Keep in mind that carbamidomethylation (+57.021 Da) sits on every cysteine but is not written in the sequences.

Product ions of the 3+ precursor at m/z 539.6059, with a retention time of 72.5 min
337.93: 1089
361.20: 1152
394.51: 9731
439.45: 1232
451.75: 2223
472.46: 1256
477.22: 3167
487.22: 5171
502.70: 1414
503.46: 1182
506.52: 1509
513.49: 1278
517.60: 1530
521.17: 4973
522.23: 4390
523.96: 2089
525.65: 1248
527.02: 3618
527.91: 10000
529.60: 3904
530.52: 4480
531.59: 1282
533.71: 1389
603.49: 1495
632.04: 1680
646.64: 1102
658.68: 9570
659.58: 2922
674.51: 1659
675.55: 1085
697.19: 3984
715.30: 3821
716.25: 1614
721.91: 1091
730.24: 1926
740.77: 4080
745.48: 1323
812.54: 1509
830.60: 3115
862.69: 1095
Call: HSTIFEN[Deamidated]LANKADR
Match confidence: probable, 95%
Runners-up: none found
Modified residues: deamidation on N7 | Precursor mass error: +0.3 ppm | Matched intensity: 34% | Source protein: Serotransferrin (TF, P02787) | Species: Homo sapiens
Matched peaks: 337.93 [y6 2+]; 361.20 [y3]; 394.51 [y7 2+]; 439.45 [b4]; 451.75 [y8 2+]; 472.46 [b8 2+ or y4-NH3]; 603.49 [y5]; 646.64 [y11 2+]; 674.51 [y6]; 697.19 [y12 2+]; 715.30 [b6]; 716.25 [b6 iso1]; 721.91 [b13 2+]; 740.77 [y13 2+]; 830.60 [b7]

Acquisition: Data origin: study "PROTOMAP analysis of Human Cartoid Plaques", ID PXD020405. This one is from Homo sapiens. Sample details: material: carotid atherosclerotic plaque tissue; clinical group: carotid atherosclerosis; method: SDS-PAGE in-gel tryptic digest, label-free LC-MS/MS; fraction: gel band 7. Protein digestion was performed with trypsin. Frag. method: CID. Fragment m/z values are accurate only to about 0.5.